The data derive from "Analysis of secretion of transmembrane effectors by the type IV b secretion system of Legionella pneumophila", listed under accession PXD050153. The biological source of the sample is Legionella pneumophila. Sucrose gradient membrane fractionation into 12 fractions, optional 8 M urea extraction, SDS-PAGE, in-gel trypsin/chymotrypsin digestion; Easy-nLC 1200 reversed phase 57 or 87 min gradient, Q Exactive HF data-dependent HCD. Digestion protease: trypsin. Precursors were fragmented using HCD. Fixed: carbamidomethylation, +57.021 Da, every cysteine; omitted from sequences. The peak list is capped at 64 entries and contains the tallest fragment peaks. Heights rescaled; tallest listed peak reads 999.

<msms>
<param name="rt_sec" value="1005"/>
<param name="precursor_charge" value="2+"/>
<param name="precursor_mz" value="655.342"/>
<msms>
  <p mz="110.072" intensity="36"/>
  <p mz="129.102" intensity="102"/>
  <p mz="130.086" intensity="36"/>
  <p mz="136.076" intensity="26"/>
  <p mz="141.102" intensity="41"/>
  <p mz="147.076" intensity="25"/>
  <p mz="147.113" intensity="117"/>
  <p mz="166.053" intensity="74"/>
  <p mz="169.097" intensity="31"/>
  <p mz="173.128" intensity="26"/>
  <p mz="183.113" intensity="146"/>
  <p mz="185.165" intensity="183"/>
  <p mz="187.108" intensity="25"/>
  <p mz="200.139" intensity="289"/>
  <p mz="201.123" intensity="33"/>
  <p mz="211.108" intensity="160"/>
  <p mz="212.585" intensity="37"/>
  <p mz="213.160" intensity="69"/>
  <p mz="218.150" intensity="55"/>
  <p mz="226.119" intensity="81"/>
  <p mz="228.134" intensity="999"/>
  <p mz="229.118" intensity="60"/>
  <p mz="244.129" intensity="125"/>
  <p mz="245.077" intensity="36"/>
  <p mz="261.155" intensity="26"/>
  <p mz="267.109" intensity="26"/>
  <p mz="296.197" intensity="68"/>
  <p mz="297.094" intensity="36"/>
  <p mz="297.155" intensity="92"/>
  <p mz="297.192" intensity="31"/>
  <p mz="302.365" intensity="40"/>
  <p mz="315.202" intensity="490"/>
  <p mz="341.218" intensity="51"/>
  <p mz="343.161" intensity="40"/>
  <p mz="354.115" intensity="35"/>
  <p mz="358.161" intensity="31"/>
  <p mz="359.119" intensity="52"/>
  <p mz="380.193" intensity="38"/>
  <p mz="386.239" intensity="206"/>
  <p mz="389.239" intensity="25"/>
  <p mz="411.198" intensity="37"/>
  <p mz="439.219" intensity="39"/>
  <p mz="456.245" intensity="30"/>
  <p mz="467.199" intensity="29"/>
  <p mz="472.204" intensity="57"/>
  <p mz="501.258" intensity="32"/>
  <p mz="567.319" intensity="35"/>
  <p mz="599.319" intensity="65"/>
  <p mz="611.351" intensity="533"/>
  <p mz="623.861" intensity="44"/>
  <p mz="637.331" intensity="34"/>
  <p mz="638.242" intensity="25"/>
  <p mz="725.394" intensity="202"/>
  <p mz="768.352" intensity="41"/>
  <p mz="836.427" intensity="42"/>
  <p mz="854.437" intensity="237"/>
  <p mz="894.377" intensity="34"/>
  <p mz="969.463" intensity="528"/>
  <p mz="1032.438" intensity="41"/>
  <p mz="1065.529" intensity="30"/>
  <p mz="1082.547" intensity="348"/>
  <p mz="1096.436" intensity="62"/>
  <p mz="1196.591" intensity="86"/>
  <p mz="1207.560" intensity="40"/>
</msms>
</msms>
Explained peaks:
147.113 y1
218.150 y2
315.202 y3
386.239 y4
611.351 y6
725.394 y7
854.437 y8
969.463 y9
1082.547 y10
1196.591 y11
228.134 b2
341.218 b3
456.245 b4
129.102 y1-H2O
130.086 y1-NH3
201.123 y2-NH3
297.192 y3-H2O
836.427 y8-H2O
1065.529 y10-NH3
211.108 b2-NH3
439.219 b4-NH3
200.139 a2
141.102 int. AP-CO
169.097 int. AP
226.119 int. PQ
229.118 int. ID
245.077 int. DE
297.155 int. PQA
343.161 int. NID
358.161 int. IDE
359.119 int. DEN
411.198 int. NPQA
472.204 int. NIDE
ID: INIDENPQAPAK
Est. probability: 99%
Modified residues: none
Formula: C56H92N16O20
Theoretical neutral mass: 1308.6674 Da
Intensity explained: 77%
Bond coverage: 10 of 11
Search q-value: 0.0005
Protein: Thioredoxin (trxA, A0A0C9PUY8)
Organism: Legionella pneumophila
Neutral mass: 1308.669 Da
Stretches of unproven order: P7-Q8